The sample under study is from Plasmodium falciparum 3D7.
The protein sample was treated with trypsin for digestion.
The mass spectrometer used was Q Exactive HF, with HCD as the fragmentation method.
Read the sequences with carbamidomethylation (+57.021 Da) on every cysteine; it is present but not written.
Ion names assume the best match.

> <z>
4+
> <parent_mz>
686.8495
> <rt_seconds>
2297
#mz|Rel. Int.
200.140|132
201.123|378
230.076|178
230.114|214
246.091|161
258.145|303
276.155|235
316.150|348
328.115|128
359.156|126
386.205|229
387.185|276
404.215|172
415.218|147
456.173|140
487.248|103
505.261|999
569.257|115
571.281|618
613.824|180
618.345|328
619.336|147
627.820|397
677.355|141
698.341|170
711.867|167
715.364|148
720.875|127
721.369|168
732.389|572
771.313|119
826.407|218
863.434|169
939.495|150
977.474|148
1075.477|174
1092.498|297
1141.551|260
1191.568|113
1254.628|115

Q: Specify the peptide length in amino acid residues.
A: 24 residues in total.

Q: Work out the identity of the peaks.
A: 276.155 (y2 +EK), 404.215 (y3 +Q), 505.261 (y4 +T), 618.345 (y5 +I), 732.389 (y6 +N), 863.434 (y7 +M), 977.474 (y8 +N), 1092.498 (y9 +D), 1191.568 (y10 +V), 698.341 (b6), 826.407 (b7 +Q), 939.495 (b8 +I), 1141.551 (b10 +SD), 571.281 (b10++), 1254.628 (b11 +L), 627.820 (b11++), 677.355 (b12++ +V), 720.875 (b13++ +S), 258.145 (y2-H2O), 386.205 (y3-H2O), 387.185 (y3-NH3), 487.248 (y4-H2O), 715.364 (y6-NH3), 1075.477 (y9-NH3), 711.867 (b13-H2O++), 201.123 (int(IS)), 230.076 (int(DN)), 230.114 (int(TQ)), 246.091 (int(NM)), 316.150 (int(ISD)), 328.115 (int(PDD)), 359.156 (int(TQE)), 415.218 (int(SDLV)), 456.173 (int(PDDQ)), 569.257 (int(PDDQI))

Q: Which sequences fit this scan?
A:
- KKNPDDQISDLVSLVDNMNITQEK - 0.99

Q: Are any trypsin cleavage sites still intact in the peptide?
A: 2, C-terminal to K1 and K2.